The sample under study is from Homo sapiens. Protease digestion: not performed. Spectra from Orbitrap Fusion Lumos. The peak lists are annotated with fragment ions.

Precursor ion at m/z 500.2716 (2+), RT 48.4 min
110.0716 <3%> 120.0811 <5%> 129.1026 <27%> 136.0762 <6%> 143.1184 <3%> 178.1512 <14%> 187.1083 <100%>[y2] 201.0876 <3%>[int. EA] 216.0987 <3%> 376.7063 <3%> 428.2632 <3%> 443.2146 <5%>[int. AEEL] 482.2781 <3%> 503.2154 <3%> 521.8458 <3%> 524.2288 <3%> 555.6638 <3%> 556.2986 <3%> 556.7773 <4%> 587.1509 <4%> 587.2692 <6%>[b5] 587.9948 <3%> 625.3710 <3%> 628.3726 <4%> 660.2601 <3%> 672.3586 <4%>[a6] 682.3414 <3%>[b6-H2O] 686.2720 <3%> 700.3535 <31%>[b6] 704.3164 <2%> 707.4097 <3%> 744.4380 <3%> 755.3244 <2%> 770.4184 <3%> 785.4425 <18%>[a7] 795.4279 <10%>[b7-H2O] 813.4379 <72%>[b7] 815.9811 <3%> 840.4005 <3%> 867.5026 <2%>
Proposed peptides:
#1 KEAEELLPA (90%)
Mods: none | Mass error: +0.2 ppm | Matched intensity: 66% | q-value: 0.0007 | Protein: Separin (ESPL1, Q14674) | Location: 17-25 | Observed mass: 998.529 Da